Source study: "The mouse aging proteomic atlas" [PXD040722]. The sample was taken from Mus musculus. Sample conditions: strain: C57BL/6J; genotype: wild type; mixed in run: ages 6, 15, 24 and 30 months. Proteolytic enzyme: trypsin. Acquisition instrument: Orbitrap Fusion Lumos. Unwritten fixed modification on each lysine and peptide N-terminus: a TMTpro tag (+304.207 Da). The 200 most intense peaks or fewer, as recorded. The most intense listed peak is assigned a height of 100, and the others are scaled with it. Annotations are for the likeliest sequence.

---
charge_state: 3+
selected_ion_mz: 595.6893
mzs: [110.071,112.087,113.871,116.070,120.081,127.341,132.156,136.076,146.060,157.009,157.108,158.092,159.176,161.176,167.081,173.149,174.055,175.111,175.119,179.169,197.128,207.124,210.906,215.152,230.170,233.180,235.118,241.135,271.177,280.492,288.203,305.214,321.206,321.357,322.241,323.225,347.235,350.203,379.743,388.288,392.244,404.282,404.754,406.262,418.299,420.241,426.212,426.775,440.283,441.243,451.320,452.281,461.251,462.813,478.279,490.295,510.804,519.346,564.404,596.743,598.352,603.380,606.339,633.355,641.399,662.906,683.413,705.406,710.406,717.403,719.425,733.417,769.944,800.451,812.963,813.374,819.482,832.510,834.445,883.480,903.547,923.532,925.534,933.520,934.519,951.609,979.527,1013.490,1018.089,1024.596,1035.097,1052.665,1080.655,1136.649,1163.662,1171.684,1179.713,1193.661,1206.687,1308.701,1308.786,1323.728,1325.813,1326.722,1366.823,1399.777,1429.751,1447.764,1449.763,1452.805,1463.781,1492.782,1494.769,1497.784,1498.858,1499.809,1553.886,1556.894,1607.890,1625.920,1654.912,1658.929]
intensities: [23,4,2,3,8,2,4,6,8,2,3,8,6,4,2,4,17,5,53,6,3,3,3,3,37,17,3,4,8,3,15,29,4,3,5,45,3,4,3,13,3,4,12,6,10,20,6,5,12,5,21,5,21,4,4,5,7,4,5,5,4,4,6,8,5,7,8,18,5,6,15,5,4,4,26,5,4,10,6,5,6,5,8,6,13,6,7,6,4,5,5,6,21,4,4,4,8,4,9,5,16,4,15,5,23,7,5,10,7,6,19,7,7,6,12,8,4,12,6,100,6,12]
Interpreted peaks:
112.09: Imm-R-NH3
157.11: y1-H2O+
158.09: y1-NH3+
175.12: y1+
271.18: y2-NH3+
288.20: y2+
305.21: tag ion
392.24: a1+
420.24: b1+
426.78: b2++
461.25: y3-NH3+
478.28: y3+
606.34: y4+
683.41: y8++
705.41: y5+
834.45: y6+
933.52: y7+
951.61: b3+
1052.67: a4+
1080.66: b4+
1179.71: b5+
Top hit: DKVEVQW(+3.99)LR (confidence 90%)
Formula: C68[13C]14H135N17[15N]4O22
Calculated monoisotopic mass: 1784.0442 Da
Precursor mass error: +1.1 ppm
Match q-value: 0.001
From protein: Titin (Ttn, A2ASS6)
Position in protein: 14727-14735
Neutral mass: 1784.046 Da
Order not fixed by the main ion series: none